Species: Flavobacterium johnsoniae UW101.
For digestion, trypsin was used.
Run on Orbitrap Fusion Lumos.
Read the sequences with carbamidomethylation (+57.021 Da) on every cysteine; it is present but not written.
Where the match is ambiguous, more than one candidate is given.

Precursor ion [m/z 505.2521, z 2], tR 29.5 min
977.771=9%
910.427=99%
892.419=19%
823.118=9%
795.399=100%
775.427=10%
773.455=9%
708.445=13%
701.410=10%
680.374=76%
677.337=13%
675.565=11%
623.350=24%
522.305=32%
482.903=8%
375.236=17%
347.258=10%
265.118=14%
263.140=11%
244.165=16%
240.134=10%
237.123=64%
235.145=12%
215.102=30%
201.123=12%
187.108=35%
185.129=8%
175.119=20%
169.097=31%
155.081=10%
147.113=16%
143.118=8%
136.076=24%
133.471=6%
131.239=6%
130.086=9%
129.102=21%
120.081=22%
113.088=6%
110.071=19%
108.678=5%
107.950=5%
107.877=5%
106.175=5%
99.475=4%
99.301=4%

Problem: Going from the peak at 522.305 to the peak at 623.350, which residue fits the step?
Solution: Difference 101.045, in line with threonine (T) (residue mass 101.048).

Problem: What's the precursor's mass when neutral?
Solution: Multiplying (m/z − 1.00728) by 2 gives a neutral mass of 1008.490 Da.

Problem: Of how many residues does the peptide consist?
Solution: 9 residues.

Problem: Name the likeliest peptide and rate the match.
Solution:
1) VDDGTFSLR, probability 99%

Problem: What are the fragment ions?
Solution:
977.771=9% [?]
910.427=99% [y8+]
892.419=19% [y8-H2O+]
823.118=9% [?]
795.399=100% [y7+]
775.427=10% [?]
773.455=9% [?]
708.445=13% [?]
701.410=10% [?]
680.374=76% [y6+]
677.337=13% [?]
675.565=11% [?]
623.350=24% [y5+]
522.305=32% [y4+]
482.903=8% [?]
375.236=17% [y3+]
347.258=10% [?]
265.118=14% [?]
263.140=11% [?]
244.165=16% [?]
240.134=10% [?]
237.123=64% [?]
235.145=12% [?]
215.102=30% [b2+]
201.123=12% [int SL]
187.108=35% [a2+]
185.129=8% [?]
175.119=20% [y1+]
169.097=31% [?]
155.081=10% [?]
147.113=16% [?]
143.118=8% [?]
136.076=24% [?]
133.471=6% [?]
131.239=6% [?]
130.086=9% [?]
129.102=21% [?]
120.081=22% [F immonium]
113.088=6% [?]
110.071=19% [?]
108.678=5% [?]
107.950=5% [?]
107.877=5% [?]
106.175=5% [?]
99.475=4% [?]
99.301=4% [?]